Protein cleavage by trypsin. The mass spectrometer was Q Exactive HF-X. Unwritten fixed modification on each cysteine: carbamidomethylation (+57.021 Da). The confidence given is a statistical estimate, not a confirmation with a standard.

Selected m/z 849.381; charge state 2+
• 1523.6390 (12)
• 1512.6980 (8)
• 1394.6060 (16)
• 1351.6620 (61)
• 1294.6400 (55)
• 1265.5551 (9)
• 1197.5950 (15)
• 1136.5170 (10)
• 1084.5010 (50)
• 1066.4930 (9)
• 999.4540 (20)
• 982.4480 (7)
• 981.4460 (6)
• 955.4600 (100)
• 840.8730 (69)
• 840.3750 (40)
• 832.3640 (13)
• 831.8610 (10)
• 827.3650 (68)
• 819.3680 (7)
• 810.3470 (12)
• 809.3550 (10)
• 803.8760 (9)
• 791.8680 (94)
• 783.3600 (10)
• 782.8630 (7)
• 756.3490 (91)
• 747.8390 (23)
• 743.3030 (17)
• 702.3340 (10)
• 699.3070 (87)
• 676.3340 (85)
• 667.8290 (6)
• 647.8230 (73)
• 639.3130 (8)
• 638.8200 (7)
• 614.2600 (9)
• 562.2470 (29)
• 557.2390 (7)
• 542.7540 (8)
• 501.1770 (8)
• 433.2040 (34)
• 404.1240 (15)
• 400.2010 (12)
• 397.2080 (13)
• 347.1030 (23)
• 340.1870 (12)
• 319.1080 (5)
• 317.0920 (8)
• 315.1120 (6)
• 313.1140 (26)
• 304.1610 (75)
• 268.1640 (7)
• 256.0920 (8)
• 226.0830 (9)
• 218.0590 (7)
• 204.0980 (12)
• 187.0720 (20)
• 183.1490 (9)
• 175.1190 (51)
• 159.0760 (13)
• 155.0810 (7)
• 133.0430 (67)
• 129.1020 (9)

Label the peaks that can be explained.
y1 175.1190 | y2 304.1610 | y3 433.2040 | y4 562.2470 | y5 699.3070 | y6 827.3650 | y7 955.4600 | y8 1084.5010 | y8²⁺ 542.7540 | y9 1197.5950 | y10 1294.6400 | y10²⁺ 647.8230 | y11 1351.6620 | y11²⁺ 676.3340 | y12²⁺ 756.3490 | y13²⁺ 791.8680 | b2 187.0720 | b3 347.1030 | b4 404.1240 | b5 501.1770 | b6 614.2600 | b7 743.3030 | b9 999.4540 | b10 1136.5170 | b11 1265.5551 | b12 1394.6060 | b13 1523.6390 | y6-H2O 809.3550 | y8-H2O 1066.4930 | y10-H2O²⁺ 638.8200 | y10-NH3²⁺ 639.3130 | y12-NH3²⁺ 747.8390 | y13-H2O²⁺ 782.8630 | y13-NH3²⁺ 783.3600 | b9-H2O 981.4460 | a2 159.0760 | a3 319.1080 | p-H2O²⁺ 840.3750 | p-NH3²⁺ 840.8730 | internal GP 155.0810 | internal CG 218.0590 | internal GPL 268.1640 | internal CGP 315.1120 | internal PLE 340.1870 | internal GPLE 397.2080 | immonium C(cam) 133.0430 | b9-H2O isotope 982.4480

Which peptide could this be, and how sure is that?
#1 DACGPLEKQHEEER, 99%

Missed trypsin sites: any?
1: after K8.

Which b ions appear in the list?
b2, b3, b4, b5, b6, b7, b9, b10, b11, b12 and b13.

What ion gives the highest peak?
The ion y7 gives the peak at m/z 955.4600; it corresponds to the last 7 residues (KQHEEER), charge 1+.

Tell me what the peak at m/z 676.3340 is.
At m/z 676.3340 the ion is y11²⁺, which denotes the last 11 residues (GPLEKQHEEER), charge 2+.